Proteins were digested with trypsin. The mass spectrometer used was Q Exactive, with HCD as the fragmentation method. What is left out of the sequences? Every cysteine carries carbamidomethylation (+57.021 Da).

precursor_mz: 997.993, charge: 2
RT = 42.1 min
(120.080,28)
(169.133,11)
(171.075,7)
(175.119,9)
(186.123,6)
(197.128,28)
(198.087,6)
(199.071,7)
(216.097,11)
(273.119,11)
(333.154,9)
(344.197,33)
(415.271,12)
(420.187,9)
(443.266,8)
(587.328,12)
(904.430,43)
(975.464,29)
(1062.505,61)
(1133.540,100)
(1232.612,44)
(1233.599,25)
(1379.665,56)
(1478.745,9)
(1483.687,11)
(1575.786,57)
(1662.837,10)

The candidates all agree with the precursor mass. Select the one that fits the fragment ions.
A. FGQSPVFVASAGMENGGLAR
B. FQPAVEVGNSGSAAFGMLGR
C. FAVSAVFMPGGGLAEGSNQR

Choice A, FGQSPVFVASAGMENGGLAR. b and y ions matched to peaks: 13 for A, 1 for B and 1 for C.

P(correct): 99%
Identified fragments:
- Imm-F, 120.080
- int. PV-CO, 169.133
- y1, 175.119
- int. PV, 197.128
- int. QS-H2O, 198.087
- int. QS, 216.097
- int. GQS, 273.119
- b3, 333.154
- int. PVF, 344.197
- b4, 420.187
- int. PVFV, 443.266
- y6, 587.328
- y9, 904.430
- y10, 975.464
- y11, 1062.505
- y12, 1133.540
- y13, 1232.612
- y14, 1379.665
- y15, 1478.745
- y16, 1575.786
- y17, 1662.837